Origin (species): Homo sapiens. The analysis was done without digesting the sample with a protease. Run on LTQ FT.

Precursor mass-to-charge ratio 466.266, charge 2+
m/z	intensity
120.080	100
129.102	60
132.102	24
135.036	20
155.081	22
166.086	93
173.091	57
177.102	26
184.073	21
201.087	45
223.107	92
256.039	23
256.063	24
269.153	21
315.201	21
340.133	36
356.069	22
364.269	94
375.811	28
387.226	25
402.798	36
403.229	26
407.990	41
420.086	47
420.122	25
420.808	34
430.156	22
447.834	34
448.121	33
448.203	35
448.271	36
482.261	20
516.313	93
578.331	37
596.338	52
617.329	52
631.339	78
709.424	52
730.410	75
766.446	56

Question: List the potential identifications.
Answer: KVSPPSLGF (very strong, 99%)

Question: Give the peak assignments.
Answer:
F immonium: 120.08
y1+: 166.09
y2+: 223.11
b3+: 315.20
b6-H2O+: 578.33
b6+: 596.34
y6+: 617.33
b7+: 709.42
b8+: 766.45

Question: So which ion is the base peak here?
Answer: Ion: F immonium. m/z: 120.080. Corresponds to the immonium ion of phenylalanine.

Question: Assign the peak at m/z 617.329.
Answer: m/z 617.329 is identified as y6+, representing the last 6 residues (PPSLGF), charge 1+.

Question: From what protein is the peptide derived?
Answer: Piezo-type mechanosensitive ion channel component 1 (PIEZO1, Q92508), residues 2426 to 2434; it is shared, with other genes numbering 1.